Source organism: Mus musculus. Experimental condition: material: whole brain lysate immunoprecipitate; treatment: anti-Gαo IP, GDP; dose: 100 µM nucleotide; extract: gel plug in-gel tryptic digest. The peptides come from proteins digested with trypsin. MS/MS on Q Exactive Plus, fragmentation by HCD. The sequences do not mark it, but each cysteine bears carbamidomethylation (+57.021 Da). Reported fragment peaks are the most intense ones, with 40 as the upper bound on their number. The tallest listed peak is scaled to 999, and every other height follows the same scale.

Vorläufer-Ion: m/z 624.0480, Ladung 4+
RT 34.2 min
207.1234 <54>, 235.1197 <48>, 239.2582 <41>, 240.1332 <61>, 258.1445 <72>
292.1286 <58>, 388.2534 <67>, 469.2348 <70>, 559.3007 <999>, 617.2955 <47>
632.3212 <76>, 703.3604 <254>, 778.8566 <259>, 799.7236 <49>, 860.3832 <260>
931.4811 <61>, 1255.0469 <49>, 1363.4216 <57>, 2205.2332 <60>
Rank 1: RTQSSGQDGRPQEEPHAEDLQK
Chance of being right: 0.90
Alternatives: none in contention
Modified residues: none | Precursor error: -0.4 ppm | Share of listed intensity explained: 46% | Cleavages seen: 6 of 21 | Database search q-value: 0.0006 | Source protein: Phosphatidylinositol 4-phosphate 5-kinase type-1 gamma (Pip5k1c, O70161) | Protein positions: 551-572 | Neutral mass: 2492.163 Da
Peak labels: 388.2534 -> y3+; 632.3212 -> y5+; 703.3604 -> y6+; 469.2348 -> y8++; 617.2955 -> b6+; 860.3832 -> b8+; 778.8566 -> b14++; 258.1445 -> y2-NH3+; 207.1234 -> internal-PH-CO; 235.1197 -> internal-PH